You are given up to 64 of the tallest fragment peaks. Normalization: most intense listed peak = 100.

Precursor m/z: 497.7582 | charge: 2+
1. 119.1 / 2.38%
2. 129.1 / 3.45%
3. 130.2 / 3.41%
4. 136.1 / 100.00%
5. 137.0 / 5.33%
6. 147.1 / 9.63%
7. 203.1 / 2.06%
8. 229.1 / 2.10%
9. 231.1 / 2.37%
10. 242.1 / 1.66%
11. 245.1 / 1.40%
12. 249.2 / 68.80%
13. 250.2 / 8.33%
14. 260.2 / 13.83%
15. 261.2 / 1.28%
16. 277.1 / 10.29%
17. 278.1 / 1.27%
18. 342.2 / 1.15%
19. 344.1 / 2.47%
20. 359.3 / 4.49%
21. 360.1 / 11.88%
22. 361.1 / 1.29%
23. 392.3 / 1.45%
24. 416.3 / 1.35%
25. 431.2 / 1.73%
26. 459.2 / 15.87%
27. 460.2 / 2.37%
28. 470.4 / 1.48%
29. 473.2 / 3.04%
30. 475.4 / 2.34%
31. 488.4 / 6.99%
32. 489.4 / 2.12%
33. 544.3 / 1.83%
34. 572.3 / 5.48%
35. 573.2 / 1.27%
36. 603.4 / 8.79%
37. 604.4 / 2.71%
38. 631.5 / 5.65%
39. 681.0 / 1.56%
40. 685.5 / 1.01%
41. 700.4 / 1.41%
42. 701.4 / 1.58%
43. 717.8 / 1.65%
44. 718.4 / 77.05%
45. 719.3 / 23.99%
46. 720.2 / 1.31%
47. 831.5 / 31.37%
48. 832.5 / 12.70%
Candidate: YLDDEVIK
Certainty: very high
Close rivals: n/a
Modified residues: none | Chemical formula: C45H71N9O16 | Calculated monoisotopic mass: 993.5019 Da | Precursor error: -0.0 ppm | Cleavages seen: 7 of 7 | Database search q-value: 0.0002 | Protein: Phosphoglucosamine mutase (glmM, B8I0I6) | Position in protein: 387-394 | Taxon: Ruminiclostridium cellulolyticum
Peak annotations:
147.1  y1 +K
260.2  y2 +I
359.3  y3 +V
488.4  y4 +E
603.4  y5 +D
718.4  y6 +D
360.1  y6++
831.5  y7 +L
277.1  b2 +YL
129.1  y1-H2O
249.2  a2
489.4  y4 13C
604.4  y5 13C
719.3  y6 13C
832.5  y7 13C

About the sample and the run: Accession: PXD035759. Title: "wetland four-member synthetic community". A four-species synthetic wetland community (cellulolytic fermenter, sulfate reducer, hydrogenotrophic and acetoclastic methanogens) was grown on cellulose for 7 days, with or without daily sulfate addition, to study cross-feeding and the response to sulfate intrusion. Experimental condition: organism: Ruminiclostridium cellulolyticum + Desulfovibrio vulgaris + Methanospirillum hungatei + Methanosaeta concilii; strain: H10 + Hildenborough + JF-1 + GP6; material: cells (quad-culture cell pellet); medium: modified VM medium with 10 g/L cellulose. Protein digestion was performed with trypsin. How were the spectra acquired? On LTQ Orbitrap Elite, using HCD. Fragment tolerance: 0.5 m/z.